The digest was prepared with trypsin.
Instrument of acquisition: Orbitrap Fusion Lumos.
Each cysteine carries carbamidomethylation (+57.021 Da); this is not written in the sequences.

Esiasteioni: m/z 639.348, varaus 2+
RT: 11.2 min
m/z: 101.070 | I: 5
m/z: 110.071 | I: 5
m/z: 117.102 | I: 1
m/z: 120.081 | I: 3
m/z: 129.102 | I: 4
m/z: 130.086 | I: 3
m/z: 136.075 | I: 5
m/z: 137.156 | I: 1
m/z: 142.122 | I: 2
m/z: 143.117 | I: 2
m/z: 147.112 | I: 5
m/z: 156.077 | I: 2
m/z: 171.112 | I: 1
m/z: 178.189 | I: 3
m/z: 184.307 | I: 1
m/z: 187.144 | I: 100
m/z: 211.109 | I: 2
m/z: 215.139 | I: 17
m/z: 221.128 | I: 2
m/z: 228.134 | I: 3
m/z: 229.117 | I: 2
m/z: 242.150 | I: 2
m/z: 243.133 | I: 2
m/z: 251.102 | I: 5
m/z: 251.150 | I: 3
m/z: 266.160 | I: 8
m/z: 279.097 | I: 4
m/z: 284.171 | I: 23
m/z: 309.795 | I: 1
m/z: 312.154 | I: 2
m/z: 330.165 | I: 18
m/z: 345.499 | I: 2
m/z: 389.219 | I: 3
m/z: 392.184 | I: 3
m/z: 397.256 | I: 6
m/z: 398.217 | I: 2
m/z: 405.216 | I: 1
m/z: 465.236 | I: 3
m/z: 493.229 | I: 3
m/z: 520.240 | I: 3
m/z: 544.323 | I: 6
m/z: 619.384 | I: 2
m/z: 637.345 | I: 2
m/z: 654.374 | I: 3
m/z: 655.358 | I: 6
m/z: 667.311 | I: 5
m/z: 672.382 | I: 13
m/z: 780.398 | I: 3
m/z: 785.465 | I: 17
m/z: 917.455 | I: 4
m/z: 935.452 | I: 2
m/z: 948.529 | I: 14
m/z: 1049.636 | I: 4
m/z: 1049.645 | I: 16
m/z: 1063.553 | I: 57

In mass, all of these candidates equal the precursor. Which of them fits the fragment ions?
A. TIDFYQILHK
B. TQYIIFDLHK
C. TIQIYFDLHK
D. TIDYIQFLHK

Option D. Matching b and y ions: 7 for A, 3 for B, 5 for C and 11 for D.

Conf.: firm, 99%
Peak annotations: a2 = 187.144 | y8 = 1063.553 | y2 = 284.171 | b3 = 330.165 | y6 = 785.465 | b2 = 215.139 | y7 = 948.529 | y5 = 672.382 | y2-H2O = 266.160 | y4 = 544.323 | y5-NH3 = 655.358 | y3 = 397.256 | Q immonium = 101.070 | H immonium = 110.071 | internal-DY-CO = 251.102 | y1 = 147.112 | Y immonium = 136.075 | internal-DY = 279.097 | y1-H2O = 129.102 | a4 = 465.236 | b4 = 493.229 | internal-LH = 251.150 | internal-IQF = 389.219 | F immonium = 120.081 | y1-NH3 = 130.086 | internal-DYIQ = 520.240 | internal-IQ = 242.150 | internal-ID = 229.117 | internal-FLH = 398.217 | b3-H2O = 312.154 | internal-YIQ = 405.216